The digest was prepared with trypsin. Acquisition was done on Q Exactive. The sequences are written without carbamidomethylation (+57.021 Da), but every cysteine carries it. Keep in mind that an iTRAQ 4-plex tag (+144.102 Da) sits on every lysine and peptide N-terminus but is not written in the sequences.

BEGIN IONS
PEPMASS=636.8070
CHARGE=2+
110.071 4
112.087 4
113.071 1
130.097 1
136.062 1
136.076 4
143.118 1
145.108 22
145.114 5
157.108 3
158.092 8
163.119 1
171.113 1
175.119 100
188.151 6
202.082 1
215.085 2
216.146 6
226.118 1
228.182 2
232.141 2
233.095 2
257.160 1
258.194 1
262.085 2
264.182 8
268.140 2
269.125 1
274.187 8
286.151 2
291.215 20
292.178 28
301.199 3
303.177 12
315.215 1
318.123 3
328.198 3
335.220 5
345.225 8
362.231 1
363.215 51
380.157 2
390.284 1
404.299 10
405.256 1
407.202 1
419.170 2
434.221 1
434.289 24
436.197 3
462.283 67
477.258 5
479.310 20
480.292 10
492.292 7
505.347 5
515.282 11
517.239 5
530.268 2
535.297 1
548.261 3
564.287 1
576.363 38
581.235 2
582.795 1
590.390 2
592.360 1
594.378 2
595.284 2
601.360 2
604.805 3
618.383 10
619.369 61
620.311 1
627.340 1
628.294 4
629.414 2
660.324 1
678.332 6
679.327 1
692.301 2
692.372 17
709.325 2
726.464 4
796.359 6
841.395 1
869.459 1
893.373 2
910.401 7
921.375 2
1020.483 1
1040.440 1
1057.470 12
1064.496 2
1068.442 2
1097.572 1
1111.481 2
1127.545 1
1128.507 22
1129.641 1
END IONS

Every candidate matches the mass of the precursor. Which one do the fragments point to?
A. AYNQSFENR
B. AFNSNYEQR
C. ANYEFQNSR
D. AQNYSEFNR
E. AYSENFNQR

B (AFNSNYEQR). b and y ions matched in the spectrum: 3 for A, 13 for B, 3 for C, 3 for D and 8 for E.

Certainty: confident, 99%
Interpreted peaks: immonium R-NH3 at 112.09; immonium Y at 136.08; cleaved tag at 145.11; y1-H2O at 157.11; y1-NH3 at 158.09; y1 at 175.12; a1 at 188.15; b1 at 216.15; y2-NH3 at 286.15; y2 at 303.18; a2 at 335.22; b2 at 363.22; b3 at 477.26; b4 at 564.29; y4 at 595.28; precursor-NH3(2+) at 628.29; b5-H2O at 660.32; b5 at 678.33; y5-NH3 at 692.30; y5 at 709.33; y6 at 796.36; b6 at 841.40; y7-NH3 at 893.37; y7 at 910.40; y8-NH3 at 1040.44; y8 at 1057.47